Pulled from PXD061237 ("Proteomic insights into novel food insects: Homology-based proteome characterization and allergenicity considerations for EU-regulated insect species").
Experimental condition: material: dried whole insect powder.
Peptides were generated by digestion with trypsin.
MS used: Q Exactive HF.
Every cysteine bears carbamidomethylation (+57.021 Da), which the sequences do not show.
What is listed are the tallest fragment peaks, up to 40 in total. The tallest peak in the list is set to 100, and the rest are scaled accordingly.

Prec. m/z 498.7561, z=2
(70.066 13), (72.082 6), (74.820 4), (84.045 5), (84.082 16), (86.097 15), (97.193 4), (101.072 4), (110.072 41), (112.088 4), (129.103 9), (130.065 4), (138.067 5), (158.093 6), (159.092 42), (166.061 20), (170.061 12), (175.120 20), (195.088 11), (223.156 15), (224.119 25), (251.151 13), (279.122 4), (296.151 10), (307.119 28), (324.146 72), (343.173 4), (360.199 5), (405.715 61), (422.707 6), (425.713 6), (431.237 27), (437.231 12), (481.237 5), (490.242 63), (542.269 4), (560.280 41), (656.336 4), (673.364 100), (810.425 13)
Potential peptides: {"WHLEAGQR": "99%"}
Modifications: none | Formula: C44H65N15O12 | Precursor mass error: +3.9 ppm | Share of listed intensity explained: 77% | Backbone bonds with an ion: 6 of 7 | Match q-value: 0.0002 | Observed mass: 995.498 Da | Order taken from the database: G6-Q7
Assigned peaks:
(70.066 13) none, (72.082 6) none, (74.820 4) none, (84.045 5) Imm-E-H2O, (84.082 16) none, (86.097 15) Imm-L/I, (97.193 4) none, (101.072 4) Imm-Q, (110.072 41) Imm-H, (112.088 4) Imm-R-NH3, (129.103 9) none, (130.065 4) none, (138.067 5) none, (158.093 6) y1-NH3, (159.092 42) Imm-W, (166.061 20) none, (170.061 12) none, (175.120 20) y1, (195.088 11) none, (223.156 15) int HL-CO, (224.119 25) none, (251.151 13) int HL, (279.122 4) none, (296.151 10) a2, (307.119 28) none, (324.146 72) b2, (343.173 4) y3-NH3, (360.199 5) y3, (405.715 61) y7²⁺, (422.707 6) none, (425.713 6) none, (431.237 27) y4, (437.231 12) b3, (481.237 5) none, (490.242 63) parent-NH3²⁺, (542.269 4) y5-H2O, (560.280 41) y5, (656.336 4) y6-NH3, (673.364 100) y6, (810.425 13) y7